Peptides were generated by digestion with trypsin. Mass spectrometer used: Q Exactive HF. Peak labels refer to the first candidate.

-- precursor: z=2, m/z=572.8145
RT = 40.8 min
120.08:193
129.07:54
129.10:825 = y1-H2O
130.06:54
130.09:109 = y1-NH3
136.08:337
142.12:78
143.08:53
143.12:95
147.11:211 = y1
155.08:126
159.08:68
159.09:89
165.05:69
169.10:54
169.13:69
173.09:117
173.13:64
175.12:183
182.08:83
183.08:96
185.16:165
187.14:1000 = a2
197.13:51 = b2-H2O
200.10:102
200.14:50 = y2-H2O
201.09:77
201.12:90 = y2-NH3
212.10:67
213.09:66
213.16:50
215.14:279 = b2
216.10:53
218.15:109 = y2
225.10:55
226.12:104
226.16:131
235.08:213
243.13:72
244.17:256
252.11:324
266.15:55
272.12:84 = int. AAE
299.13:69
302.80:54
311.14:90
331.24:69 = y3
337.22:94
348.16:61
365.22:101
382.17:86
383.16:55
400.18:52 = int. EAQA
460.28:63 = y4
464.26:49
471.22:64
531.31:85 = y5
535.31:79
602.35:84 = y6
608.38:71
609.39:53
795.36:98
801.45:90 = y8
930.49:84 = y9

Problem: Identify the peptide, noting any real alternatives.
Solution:
1) TLEAQAAEIAK | 0.99